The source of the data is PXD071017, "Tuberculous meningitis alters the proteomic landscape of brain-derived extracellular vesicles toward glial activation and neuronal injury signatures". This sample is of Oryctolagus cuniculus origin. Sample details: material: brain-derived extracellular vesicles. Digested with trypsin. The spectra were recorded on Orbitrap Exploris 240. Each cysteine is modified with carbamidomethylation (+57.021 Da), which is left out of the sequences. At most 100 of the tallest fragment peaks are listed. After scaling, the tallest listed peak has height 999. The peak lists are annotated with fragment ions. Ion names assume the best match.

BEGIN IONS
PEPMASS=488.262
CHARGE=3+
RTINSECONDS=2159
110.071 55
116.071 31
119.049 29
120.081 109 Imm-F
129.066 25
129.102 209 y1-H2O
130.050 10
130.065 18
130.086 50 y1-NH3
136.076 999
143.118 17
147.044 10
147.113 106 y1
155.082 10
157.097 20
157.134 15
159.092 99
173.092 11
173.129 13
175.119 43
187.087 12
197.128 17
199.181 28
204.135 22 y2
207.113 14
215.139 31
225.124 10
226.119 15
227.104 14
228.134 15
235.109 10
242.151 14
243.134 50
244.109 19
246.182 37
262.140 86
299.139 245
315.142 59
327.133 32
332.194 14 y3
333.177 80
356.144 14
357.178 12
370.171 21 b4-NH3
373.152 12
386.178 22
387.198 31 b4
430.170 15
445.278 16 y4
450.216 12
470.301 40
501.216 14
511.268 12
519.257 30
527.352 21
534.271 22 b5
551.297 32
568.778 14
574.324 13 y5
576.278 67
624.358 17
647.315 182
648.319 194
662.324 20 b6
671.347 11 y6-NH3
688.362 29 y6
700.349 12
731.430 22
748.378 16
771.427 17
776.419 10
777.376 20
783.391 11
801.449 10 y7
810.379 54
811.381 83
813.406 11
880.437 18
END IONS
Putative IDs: {"KGSNFQLNELQGK": "high"}
Modified residues: none
Formula: C63H103N19O21
Matched intensity: 18%
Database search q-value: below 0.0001
Measured neutral mass: 1461.764 Da
Likely also present: YYAGWADK [z=2] - y2 262.140, b2 327.133, y3 333.177, y4 519.257, y5 576.278, y6 647.315, y7 810.379